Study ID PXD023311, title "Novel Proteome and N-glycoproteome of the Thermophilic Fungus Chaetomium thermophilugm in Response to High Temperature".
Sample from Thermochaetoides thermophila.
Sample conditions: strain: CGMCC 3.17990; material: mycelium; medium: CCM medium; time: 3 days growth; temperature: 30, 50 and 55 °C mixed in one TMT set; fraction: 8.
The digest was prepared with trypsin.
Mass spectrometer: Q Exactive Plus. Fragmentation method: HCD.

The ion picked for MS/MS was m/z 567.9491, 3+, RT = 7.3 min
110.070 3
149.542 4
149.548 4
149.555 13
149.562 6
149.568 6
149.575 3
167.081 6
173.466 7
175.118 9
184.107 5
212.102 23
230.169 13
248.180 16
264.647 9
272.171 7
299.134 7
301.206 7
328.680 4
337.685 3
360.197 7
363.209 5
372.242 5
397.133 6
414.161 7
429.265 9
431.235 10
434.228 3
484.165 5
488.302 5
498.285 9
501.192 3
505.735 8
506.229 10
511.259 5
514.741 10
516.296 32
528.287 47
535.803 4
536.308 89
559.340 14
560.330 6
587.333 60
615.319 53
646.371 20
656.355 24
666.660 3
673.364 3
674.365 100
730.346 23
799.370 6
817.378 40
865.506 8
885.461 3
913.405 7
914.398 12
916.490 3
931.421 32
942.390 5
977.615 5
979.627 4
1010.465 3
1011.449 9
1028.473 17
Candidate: [TMT6plex]-AAGSASPNSDSPAGQR
Chance of being right: 0.99
Elemental formula: C65[13C]4H113N22[15N]O27
Monoisotopic mass: 1700.8281 Da
Precursor mass error: -1.5 ppm
Explained intensity: 74%
Protein match: Glutamyl-tRNA(Gln) amidotransferase subunit B, mitochondrial (CTHT_0000490, G0RXV1)
Order taken from the database: G14-Q15
Fragment ions: [(175.118, "y1"), (360.197, "y3"), (431.235, "y4"), (528.287, "y5"), (264.647, "y5^2"), (615.319, "y6"), (730.346, "y7"), (817.378, "y8"), (931.421, "y9"), (1028.473, "y10"), (514.741, "y10^2"), (301.206, "b1"), (372.242, "b2"), (429.265, "b3"), (516.296, "b4"), (587.333, "b5"), (674.365, "b6"), (885.461, "b8"), (511.259, "y5-17"), (799.370, "y8-18"), (913.405, "y9-18"), (914.398, "y9-17"), (1010.465, "y10-18"), (1011.449, "y10-17"), (505.735, "y10-18^2"), (506.229, "y10-17^2"), (498.285, "b4-18"), (656.355, "b6-18"), (488.302, "a4"), (559.340, "a5"), (646.371, "a6"), (184.107, "internal-PN-28"), (212.102, "internal-PN"), (299.134, "internal-SPN"), (414.161, "internal-PNSD"), (501.192, "internal-PNSDS"), (230.169, "whole tag")]